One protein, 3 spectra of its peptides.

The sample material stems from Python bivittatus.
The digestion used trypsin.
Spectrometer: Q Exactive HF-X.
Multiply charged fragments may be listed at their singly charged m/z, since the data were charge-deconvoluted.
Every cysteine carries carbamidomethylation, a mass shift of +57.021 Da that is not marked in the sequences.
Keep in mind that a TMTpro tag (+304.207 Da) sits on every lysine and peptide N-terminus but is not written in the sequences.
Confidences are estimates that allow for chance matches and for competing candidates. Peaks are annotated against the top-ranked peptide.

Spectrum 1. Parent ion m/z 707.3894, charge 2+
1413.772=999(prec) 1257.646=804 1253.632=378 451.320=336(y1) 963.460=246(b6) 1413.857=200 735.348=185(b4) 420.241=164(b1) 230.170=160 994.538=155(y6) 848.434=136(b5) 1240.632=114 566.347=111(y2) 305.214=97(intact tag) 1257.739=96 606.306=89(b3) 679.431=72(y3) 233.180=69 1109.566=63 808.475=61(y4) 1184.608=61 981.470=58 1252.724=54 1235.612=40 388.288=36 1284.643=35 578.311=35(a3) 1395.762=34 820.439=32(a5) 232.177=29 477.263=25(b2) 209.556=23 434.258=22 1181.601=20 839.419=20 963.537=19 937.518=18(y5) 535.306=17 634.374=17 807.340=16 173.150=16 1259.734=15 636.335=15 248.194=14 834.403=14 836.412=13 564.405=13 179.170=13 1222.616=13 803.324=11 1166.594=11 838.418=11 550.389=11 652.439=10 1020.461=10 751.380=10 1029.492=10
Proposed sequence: DGEEIDK, probability 0.99

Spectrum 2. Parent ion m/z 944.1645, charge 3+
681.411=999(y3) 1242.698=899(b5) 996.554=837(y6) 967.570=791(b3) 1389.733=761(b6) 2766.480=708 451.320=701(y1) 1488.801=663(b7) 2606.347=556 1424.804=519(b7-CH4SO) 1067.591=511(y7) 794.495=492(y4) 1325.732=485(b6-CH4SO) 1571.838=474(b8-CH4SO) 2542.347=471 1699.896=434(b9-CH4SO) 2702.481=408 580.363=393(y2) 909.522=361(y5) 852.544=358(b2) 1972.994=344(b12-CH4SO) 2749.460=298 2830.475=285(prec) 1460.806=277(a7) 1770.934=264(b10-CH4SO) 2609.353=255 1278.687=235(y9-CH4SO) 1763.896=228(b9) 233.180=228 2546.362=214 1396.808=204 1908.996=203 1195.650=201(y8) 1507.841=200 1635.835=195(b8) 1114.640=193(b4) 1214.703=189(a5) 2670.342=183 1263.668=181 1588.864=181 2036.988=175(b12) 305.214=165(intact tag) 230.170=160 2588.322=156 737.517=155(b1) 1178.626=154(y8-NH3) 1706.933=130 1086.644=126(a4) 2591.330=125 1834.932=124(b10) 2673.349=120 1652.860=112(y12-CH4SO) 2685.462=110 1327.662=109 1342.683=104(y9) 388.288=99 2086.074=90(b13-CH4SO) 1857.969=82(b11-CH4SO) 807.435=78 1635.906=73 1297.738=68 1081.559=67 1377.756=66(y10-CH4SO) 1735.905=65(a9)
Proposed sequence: KDDFQM(ox)VM(ox)QASDITEK, probability 0.99

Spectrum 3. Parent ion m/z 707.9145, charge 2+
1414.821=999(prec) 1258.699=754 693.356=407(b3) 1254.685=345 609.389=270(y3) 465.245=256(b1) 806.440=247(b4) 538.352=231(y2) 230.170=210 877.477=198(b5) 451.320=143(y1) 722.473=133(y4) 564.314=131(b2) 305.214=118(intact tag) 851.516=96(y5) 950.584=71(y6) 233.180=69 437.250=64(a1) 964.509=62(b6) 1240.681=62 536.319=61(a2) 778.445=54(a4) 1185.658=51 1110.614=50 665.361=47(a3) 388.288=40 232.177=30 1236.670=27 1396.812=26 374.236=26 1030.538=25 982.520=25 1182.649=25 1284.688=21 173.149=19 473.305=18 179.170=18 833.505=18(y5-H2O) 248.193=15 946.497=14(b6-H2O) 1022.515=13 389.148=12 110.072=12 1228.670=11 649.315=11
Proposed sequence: CVEIASK, probability 0.99

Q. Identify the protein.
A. Titin (TTN, A0A9F5I8Y1).